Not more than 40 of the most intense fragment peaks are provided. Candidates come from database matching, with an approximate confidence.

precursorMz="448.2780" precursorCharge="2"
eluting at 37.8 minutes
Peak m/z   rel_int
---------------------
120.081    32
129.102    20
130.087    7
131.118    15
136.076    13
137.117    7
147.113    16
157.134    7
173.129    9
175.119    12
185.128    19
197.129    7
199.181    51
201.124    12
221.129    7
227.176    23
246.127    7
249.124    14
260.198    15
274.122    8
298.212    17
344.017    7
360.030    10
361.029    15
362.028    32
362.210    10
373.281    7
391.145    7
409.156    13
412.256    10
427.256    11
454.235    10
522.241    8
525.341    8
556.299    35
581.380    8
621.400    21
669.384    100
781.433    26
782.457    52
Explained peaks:
185.128 → y1
298.212 → y2
427.256 → y3
556.299 → y4
669.384 → y5
227.176 → b2
199.181 → a2
Candidate peptides:
1. ILIEELR(+10.01): 25%
2. LLLEEIR(+10.01): 25%
3. LILEELR(+10.01): 25%
4. LLLEELR(+10.01): 25%
The I/L forms fit the peaks equally well.

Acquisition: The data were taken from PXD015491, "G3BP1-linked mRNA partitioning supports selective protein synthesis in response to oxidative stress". The sample analysed here came from Homo sapiens. Conditions of this sample: strain: PC-3; material: cells; extract: streptavidin pull-down of APEX-biotinylated proteins; silac mix: light empty-vector APEX control and heavy APEX-G3BP1. Protease: trypsin. MS instrument: Orbitrap Fusion Lumos | fragmentation: HCD.